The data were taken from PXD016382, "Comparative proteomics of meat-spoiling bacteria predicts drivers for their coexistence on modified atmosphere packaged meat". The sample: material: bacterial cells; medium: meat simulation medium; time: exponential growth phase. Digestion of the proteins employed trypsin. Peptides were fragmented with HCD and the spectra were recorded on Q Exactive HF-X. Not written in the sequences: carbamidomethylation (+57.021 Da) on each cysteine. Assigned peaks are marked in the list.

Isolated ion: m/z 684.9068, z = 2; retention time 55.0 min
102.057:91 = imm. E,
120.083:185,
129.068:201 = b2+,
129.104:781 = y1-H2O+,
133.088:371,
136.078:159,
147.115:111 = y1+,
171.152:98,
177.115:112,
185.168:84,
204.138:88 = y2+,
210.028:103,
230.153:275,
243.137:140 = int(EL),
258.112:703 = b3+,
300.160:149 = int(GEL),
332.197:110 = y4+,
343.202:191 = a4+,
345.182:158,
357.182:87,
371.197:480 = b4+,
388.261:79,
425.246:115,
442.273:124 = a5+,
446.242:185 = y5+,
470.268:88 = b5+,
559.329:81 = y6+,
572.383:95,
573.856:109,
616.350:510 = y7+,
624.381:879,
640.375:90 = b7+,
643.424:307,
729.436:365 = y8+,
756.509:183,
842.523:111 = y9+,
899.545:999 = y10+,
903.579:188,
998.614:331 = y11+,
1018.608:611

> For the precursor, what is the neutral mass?
(m/z − 1.00728) × 2 = 1367.799 Da.

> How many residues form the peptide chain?
15 amino acid residues.

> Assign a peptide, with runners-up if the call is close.
AGELVGLIGLNGAGK
Posterior probability: 99%

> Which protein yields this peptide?
ABC transporter (ATP-binding protein) (ecsA, A0A2X0QRP1, Brochothrix thermosphacta), residues 34 to 48; number of other genes with the same peptide: 1.